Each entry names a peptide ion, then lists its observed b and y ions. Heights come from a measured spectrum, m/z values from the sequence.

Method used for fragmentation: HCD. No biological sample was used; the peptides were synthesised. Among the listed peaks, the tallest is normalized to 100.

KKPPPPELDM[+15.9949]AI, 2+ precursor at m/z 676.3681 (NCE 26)
610.8208 (100) b(11)^2+; 1095.5391 (67) y(10); 575.3022 (55) b(10)^2+; 257.1972 (49) b(2); 350.1744 (19) y(3)
901.4335 (19) y(8); 1002.5618 (19) b(9); 203.1390 (12) y(2); 998.4863 (12) y(9); 354.2500 (11) b(3)
501.7846 (11) b(9)^2+; 804.3808 (9) y(7); 451.3027 (7) b(4); 132.1019 (6) y(1); 774.4509 (6) b(7)
887.5349 (6) b(8); 612.3207 (5) y(11)^2+; 1149.5973 (5) b(10); 1223.6340 (5) y(11); 465.2014 (4) y(4)
548.3555 (4) b(5); 578.2854 (3) y(5); 1220.6344 (3) b(11); 323.2078 (1) b(6)^2+

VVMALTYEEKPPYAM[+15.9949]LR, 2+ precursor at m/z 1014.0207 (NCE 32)
863.4444 (100) y(7); 401.2217 (48) b(4); 330.1846 (39) b(3); 199.1441 (37) b(2); 991.5394 (23) y(8)
1513.7356 (19) y(12); 1249.6245 (17) y(10); 1412.6879 (14) y(11); 175.1190 (13) y(1); 1120.5819 (12) y(9)
766.3916 (10) y(6); 506.2755 (9) y(4); 514.3058 (9) b(5); 615.3535 (9) b(6)

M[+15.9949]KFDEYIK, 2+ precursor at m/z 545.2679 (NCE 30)
814.3981 (100) y(6); 147.1128 (60) y(1); 830.3389 (33) b(6); 667.3297 (25) y(5); 260.1969 (23) y(2)
538.2330 (19) b(4); 552.3028 (18) y(4); 943.4230 (15) b(7); 276.1376 (14) b(2); 423.2602 (12) y(3)
942.4931 (12) y(7); 423.2061 (6) b(3); 471.7502 (5) y(7)^2+

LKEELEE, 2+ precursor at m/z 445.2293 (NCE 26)
148.0604 (100) y(1); 742.3981 (29) b(6); 613.3555 (28) b(5); 500.2715 (20) b(4); 776.3672 (20) y(6)
242.1863 (11) b(2); 371.2289 (11) b(3); 277.1030 (8) y(2); 371.7027 (6) b(6)^2+; 390.1871 (4) y(3)
307.1814 (2) b(5)^2+

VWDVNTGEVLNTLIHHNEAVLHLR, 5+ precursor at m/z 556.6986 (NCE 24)
594.0041 (100) y(15)^3+; 556.3094 (80) y(14)^3+; 627.0269 (62) y(16)^3+; 689.0482 (34) y(18)^3+; 670.0411 (27) y(17)^3+
833.9604 (24) y(14)^2+; 286.1550 (21) b(2); 613.3311 (20) y(10)^2+; 669.8731 (18) y(11)^2+; 401.1819 (16) b(3)
518.2950 (16) y(13)^3+; 776.9390 (14) y(13)^2+; 760.7451 (13) y(20)^3+; 614.2933 (12) b(5); 722.7308 (12) y(19)^3+
901.4050 (12) b(8); 726.4152 (11) y(12)^2+; 890.5024 (10) y(15)^2+; 500.2504 (9) b(4); 538.3460 (9) y(4)
544.8016 (7) y(9)^2+; 425.2619 (6) y(3); 637.4144 (5) y(5); 708.4515 (5) y(6); 772.3624 (5) b(7)
484.6125 (4) y(12)^3+; 715.3409 (4) b(6); 1000.4734 (4) b(9); 446.9178 (3) y(11)^3+; 476.2722 (3) y(8)^2+
175.1190 (2) y(1); 213.1346 (2) y(3)^2+; 269.6766 (2) y(4)^2+; 288.2030 (2) y(2); 409.2231 (2) y(10)^3+
793.7679 (2) y(21)^3+; 832.1102 (2) y(22)^3+; 940.0367 (2) y(16)^2+; 951.5370 (2) y(8); 1033.0687 (2) y(18)^2+
319.2108 (1) y(5)^2+; 354.7294 (1) y(6)^2+; 837.4941 (1) y(7); 1088.5959 (1) y(9)

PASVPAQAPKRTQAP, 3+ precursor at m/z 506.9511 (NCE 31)
582.8278 (100) y(11)^2+; 675.8781 (41) y(13)^2+; 711.3966 (35) y(14)^2+; 169.0972 (22) b(2); 797.4628 (16) y(7)
256.1292 (12) b(3); 355.1976 (8) b(4); 498.7829 (8) y(9)^2+; 399.2350 (7) y(7)^2+; 632.3621 (7) y(12)^2+
868.4999 (7) y(8); 1164.6484 (6) y(11); 666.8727 (4) b(13)^2+; 187.1077 (3) y(2); 552.3196 (3) b(11)^2+
651.3461 (3) b(7); 434.7536 (2) y(8)^2+; 534.3015 (2) y(10)^2+; 572.3151 (2) y(5); 996.5585 (2) y(9)
1067.5956 (1) y(10)

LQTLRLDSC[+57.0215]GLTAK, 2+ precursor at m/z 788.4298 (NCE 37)
1144.5779 (100) b(10); 147.1128 (89) y(1); 218.1499 (64) y(2); 319.1976 (60) y(3); 840.4938 (57) b(7)
242.1499 (36) b(2); 1257.6620 (26) b(11); 343.1976 (15) b(3); 612.3828 (15) b(5); 1334.7097 (15) y(12)
927.5258 (13) b(8); 1358.7097 (12) b(12); 736.3658 (10) y(7); 1087.5564 (9) b(9); 489.3031 (8) y(5)
572.7926 (8) b(10)^2+; 964.4768 (6) y(9); 1429.7468 (6) b(13)

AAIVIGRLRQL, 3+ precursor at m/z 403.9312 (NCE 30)
477.8140 (100) y(8)^2+; 534.3560 (91) y(9)^2+; 569.8746 (37) y(10)^2+; 428.2798 (29) y(7)^2+; 143.0815 (11) b(2)
371.7378 (9) y(6)^2+; 256.1656 (3) b(3); 529.3456 (1) y(4)

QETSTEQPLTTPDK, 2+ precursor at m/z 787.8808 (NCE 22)
771.4247 (100) y(7); 359.1925 (47) y(3); 460.2402 (39) y(4); 1317.6532 (39) y(12); 258.1085 (36) b(2)
899.4833 (33) y(8); 1216.5692 (33) b(11); 1028.5259 (28) y(9); 1129.5735 (23) y(10); 561.2878 (21) y(5)
446.1881 (14) b(4); 804.3370 (14) b(7); 676.2784 (13) b(6); 659.3303 (7) y(12)^2+; 1115.5215 (7) b(10)
547.2358 (5) b(5)

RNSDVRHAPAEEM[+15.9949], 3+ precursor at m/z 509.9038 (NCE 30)
617.3078 (100) b(11)^2+; 681.8291 (98) b(12)^2+; 473.2103 (54) b(4); 166.0532 (53) y(1); 468.7415 (43) b(8)^2+
552.7865 (34) b(10)^2+; 528.2505 (13) y(9)^2+; 433.2230 (10) b(7)^2+; 592.2283 (10) y(5); 295.0958 (7) y(2)
364.6935 (5) b(6)^2+; 517.2679 (5) b(9)^2+; 728.3798 (2) b(6); 424.1384 (1) y(3); 663.2654 (1) y(6)

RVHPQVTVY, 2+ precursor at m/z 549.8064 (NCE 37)
309.6772 (100) b(5)^2+; 393.2357 (94) b(3); 359.2114 (30) b(6)^2+; 618.3470 (22) b(5); 182.0812 (16) y(1)
409.7352 (10) b(7)^2+; 818.4631 (9) b(7); 281.1496 (7) y(2); 717.4155 (7) b(6); 490.2885 (5) b(4)
256.1768 (4) b(2); 245.6479 (3) b(4)^2+; 917.5316 (2) b(8); 382.1973 (1) y(3)

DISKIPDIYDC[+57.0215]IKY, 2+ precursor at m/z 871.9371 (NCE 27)
1186.5449 (100) y(9); 557.3293 (91) b(5); 444.2453 (35) b(4); 310.1761 (23) y(2); 757.8816 (16) y(12)^2+
1299.6289 (12) y(10); 316.1503 (10) b(3); 583.2908 (10) y(4); 229.1183 (9) b(2); 861.3811 (8) y(6)
974.4652 (7) y(7); 698.3178 (6) y(5); 882.4931 (6) b(8); 714.3656 (5) y(11)^2+; 769.4091 (4) b(7)
814.4236 (4) y(13)^2+; 654.3821 (3) b(6); 1089.4921 (3) y(8); 1160.5834 (3) b(10); 1433.6981 (3) b(12)
423.2602 (2) y(3); 593.7761 (2) y(9)^2+; 650.3181 (2) y(10)^2+; 781.4001 (2) b(13)^2+; 1045.5564 (2) b(9)
1320.6140 (2) b(11); 182.0812 (1) y(1); 523.2819 (1) b(9)^2+; 580.7953 (1) b(10)^2+